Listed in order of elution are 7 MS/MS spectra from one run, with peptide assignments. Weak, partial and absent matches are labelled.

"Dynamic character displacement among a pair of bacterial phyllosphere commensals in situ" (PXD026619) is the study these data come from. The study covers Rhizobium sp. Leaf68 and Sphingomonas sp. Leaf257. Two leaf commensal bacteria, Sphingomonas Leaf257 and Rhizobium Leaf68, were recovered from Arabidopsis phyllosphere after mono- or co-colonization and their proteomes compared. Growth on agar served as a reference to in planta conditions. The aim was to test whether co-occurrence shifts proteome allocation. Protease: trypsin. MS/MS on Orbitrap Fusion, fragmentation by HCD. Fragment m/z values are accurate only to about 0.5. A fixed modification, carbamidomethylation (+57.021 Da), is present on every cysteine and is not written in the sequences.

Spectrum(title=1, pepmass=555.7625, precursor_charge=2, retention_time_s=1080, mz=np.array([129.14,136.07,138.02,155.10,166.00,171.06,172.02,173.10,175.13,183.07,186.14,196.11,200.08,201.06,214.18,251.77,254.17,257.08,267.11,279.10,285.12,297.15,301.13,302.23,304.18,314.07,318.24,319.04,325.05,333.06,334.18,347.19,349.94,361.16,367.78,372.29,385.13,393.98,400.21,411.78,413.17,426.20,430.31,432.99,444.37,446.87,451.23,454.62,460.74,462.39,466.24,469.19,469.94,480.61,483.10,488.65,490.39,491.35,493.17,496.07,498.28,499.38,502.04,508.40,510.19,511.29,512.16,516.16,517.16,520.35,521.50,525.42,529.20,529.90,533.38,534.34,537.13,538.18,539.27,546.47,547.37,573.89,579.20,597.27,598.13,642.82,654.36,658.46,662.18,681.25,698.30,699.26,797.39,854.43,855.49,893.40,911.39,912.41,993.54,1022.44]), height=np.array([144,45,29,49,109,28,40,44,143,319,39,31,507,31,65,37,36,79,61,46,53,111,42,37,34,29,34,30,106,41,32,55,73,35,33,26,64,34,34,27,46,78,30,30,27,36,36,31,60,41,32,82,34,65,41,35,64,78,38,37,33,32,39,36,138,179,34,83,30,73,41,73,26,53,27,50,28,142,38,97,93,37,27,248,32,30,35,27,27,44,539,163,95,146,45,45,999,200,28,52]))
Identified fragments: 175.13 (y1); 347.19 (y3); 510.19 (y4); 698.30 (y6); 797.39 (y7); 854.43 (y8); 911.39 (y9); 200.08 (b2); 257.08 (b3); 314.07 (b4); 413.17 (b5); 493.17 (y4-NH3); 681.25 (y6-NH3); 893.40 (y9-H2O); 1022.44 (y10-NH3); 511.29 (y10-H2O²⁺); 183.07 (b2-NH3); 297.15 (b4-NH3); 172.02 (a2); 136.07 (imm. Y); 699.26 (y6 isotope); 855.49 (y8 isotope); 912.41 (y9 isotope)
Best candidate: AQGGVSTYGDR
P(correct): 95%
Formula: C45H71N15O18
Intensity explained: 51%

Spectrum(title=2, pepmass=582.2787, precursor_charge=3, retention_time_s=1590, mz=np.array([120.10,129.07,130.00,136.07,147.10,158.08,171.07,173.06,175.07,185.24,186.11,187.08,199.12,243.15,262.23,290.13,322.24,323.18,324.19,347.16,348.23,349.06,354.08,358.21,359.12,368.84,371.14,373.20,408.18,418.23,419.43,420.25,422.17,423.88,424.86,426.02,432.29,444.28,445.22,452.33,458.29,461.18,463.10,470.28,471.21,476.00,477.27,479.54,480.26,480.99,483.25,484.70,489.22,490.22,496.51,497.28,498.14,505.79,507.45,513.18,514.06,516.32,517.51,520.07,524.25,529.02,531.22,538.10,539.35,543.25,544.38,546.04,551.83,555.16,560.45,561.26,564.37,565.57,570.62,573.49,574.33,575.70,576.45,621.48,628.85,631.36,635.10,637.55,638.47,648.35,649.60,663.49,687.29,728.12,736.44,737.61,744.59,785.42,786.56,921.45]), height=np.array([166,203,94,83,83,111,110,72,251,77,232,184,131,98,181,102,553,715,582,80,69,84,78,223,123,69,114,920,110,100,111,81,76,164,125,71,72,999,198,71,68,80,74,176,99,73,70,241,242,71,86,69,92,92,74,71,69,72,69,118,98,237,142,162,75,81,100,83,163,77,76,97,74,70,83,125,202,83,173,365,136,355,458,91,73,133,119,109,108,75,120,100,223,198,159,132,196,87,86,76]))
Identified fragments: no ion series assigned
Best candidate: not identified

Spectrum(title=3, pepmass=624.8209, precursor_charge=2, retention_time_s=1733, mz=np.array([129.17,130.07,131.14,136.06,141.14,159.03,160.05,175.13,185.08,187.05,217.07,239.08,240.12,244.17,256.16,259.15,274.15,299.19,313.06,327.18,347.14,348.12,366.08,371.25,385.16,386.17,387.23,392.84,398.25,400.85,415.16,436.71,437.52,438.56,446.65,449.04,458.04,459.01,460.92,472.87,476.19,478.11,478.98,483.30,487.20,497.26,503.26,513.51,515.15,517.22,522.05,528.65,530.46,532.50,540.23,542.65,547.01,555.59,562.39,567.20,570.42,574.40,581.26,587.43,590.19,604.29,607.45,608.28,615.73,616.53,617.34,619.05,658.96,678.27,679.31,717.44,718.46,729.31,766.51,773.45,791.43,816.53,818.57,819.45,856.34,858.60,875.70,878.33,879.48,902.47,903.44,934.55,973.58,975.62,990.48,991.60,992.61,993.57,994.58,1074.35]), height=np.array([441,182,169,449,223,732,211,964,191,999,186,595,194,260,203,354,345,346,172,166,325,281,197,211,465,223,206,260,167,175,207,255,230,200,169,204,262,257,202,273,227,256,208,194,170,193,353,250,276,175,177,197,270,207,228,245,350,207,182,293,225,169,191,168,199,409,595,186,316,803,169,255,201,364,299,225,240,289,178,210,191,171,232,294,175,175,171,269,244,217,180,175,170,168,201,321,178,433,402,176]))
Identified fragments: 175.13 (y1); 347.14 (y3); 476.19 (y4); 547.01 (y5); 274.15 (y5²⁺); 678.27 (y6); 791.43 (y7); 878.33 (y8); 993.57 (y9); 256.16 (b2); 371.25 (b3); 458.04 (b4); 773.45 (b7); 902.47 (b8); 973.58 (b9); 1074.35 (b10); 239.08 (b2-NH3); 615.73 (p-H2O²⁺)
Best candidate: VRDSIMAEATR
P(correct): 95%
Formula: C50H89N17O18S
Intensity explained: 22%

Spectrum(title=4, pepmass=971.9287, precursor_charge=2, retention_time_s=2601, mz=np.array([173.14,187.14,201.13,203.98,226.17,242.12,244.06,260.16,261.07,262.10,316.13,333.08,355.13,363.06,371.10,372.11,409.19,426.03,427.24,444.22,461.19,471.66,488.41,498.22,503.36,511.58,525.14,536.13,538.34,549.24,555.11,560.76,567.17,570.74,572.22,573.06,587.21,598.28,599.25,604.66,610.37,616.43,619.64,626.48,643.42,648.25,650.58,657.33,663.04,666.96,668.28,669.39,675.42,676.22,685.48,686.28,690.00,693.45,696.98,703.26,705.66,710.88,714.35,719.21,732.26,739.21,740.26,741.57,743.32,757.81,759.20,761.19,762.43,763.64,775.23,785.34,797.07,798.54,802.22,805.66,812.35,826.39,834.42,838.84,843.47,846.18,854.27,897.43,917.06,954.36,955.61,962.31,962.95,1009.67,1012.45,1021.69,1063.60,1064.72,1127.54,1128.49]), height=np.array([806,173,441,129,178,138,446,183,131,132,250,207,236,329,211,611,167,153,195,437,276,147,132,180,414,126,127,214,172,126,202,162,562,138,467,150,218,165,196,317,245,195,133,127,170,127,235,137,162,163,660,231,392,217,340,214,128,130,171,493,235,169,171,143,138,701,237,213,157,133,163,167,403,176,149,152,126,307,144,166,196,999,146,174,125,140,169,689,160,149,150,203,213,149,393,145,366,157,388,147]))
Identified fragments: 262.10 (y2); 363.06 (y3); 567.17 (y5); 668.28 (y6); 739.21 (y7); 826.39 (y8); 897.43 (y9); 1012.45 (y10); 1127.54 (y11); 201.13 (b2); 316.13 (b3); 444.22 (b4); 572.22 (b5); 703.26 (b6); 549.24 (y5-H2O); 427.24 (b4-NH3); 173.14 (a2); 962.95 (p-H2O²⁺); 573.06 (b5 isotope); 669.39 (y6 isotope); 740.26 (y7 isotope); 1128.49 (y11 isotope)
Best candidate: TVDQQMLDDASATGM[Oxidation]TSR
P(correct): 99%
Formula: C75H127N23O33S2
Intensity explained: 37%

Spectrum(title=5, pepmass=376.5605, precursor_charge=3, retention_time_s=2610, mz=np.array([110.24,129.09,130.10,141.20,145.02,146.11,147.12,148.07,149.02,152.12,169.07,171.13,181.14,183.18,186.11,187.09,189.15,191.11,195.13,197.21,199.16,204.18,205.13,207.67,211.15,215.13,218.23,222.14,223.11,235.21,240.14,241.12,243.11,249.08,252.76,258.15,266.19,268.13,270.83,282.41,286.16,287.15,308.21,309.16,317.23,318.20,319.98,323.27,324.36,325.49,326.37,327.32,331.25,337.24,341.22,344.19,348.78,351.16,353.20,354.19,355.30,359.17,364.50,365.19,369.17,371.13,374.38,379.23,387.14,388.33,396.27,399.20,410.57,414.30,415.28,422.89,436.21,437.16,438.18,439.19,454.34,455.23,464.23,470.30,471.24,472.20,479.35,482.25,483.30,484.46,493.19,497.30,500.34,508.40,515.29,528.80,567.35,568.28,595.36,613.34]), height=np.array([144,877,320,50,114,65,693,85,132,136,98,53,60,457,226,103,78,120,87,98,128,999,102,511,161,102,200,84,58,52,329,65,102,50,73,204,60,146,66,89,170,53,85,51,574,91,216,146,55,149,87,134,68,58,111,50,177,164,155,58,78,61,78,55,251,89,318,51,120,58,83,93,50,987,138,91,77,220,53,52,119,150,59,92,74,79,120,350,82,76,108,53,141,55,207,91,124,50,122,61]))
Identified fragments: 147.12 (y1); 204.18 (y2); 317.23 (y3); 414.30 (y4); 207.67 (y4²⁺); 515.29 (y5); 387.14 (b3); 613.34 (b5); 129.09 (y1-H2O); 186.11 (y2-H2O); 396.27 (y4-H2O); 240.14 (b2-H2O); 369.17 (b3-H2O); 359.17 (a3); 258.15 (b2 or y5²⁺); 482.25 (b4-H2O or b9-H2O²⁺); 415.28 (y4 isotope)
Best candidate: EKELLTPLGK
P(correct): 99%
Formula: C51H90N12O16
Intensity explained: 43%

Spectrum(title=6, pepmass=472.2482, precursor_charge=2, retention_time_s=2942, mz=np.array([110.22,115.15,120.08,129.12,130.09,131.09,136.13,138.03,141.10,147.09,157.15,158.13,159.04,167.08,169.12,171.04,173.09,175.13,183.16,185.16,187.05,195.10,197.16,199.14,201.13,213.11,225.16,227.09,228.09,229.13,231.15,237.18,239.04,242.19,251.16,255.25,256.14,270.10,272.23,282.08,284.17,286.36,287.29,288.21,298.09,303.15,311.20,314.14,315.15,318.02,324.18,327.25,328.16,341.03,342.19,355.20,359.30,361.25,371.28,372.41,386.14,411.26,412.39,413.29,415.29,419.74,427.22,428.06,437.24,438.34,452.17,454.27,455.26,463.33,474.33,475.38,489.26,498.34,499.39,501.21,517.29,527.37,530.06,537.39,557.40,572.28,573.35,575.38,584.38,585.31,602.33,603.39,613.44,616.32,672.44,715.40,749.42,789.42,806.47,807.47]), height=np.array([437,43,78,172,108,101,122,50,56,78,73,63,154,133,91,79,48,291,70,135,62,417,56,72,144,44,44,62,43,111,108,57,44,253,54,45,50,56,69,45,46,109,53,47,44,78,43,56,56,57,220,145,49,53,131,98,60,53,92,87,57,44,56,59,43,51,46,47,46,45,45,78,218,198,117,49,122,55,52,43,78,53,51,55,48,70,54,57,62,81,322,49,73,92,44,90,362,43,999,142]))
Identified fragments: 175.13 (y1); 303.15 (y2); 489.26 (y3); 602.33 (y4); 749.42 (y5); 806.47 (y6); 195.10 (b2); 342.19 (b3); 455.26 (b4); 157.15 (y1-H2O); 585.31 (y4-NH3); 789.42 (y6-NH3); 324.18 (b3-H2O); 437.24 (b4-H2O); 167.08 (a2); 314.14 (a3); 463.33 (p-H2O²⁺); 120.08 (imm. F); 159.04 (imm. W); 603.39 (y4 isotope); 807.47 (y6 isotope)
Best candidate: HGFLWQR
P(correct): 95%
Formula: C45H62N14O9
Intensity explained: 42%

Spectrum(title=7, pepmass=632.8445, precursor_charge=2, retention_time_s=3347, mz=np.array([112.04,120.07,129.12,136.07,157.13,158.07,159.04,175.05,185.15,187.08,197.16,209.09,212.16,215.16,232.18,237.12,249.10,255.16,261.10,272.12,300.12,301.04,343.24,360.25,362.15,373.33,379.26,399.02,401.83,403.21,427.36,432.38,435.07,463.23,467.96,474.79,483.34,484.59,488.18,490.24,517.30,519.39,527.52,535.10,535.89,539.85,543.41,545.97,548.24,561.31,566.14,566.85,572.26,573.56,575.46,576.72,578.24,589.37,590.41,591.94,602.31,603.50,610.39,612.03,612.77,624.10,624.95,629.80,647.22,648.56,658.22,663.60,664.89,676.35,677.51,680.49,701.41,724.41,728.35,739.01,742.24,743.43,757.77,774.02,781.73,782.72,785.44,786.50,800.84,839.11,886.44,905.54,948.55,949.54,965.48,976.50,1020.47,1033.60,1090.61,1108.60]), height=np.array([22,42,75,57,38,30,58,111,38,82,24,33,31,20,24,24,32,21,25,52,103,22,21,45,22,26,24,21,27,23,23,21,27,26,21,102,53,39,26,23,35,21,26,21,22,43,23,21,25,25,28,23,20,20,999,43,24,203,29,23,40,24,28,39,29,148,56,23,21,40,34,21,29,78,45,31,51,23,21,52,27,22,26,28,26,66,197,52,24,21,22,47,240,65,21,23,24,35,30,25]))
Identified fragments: 175.05 (y1); 232.18 (y2); 379.26 (y3); 589.37 (y5); 965.48 (y8); 575.46 (y10²⁺); 187.08 (b2); 300.12 (b3); 463.23 (b4); 676.35 (b6); 886.44 (b8); 1033.60 (b9); 1090.61 (b10); 157.13 (y1-H2O); 215.16 (y2-NH3); 362.15 (y3-NH3); 572.26 (y5-NH3); 785.44 (y7-NH3); 948.55 (y8-NH3); 159.04 (a2); 272.12 (a3); 624.10 (p-H2O²⁺); 120.07 (imm. F); 136.07 (imm. Y); 590.41 (y5 isotope); 677.51 (b6 isotope); 786.50 (y7-NH3 isotope); 949.54 (y8-NH3 isotope)
Best candidate: DAIYGRPIFGR
P(correct): 99%
Formula: C58H89N17O15
Intensity explained: 56%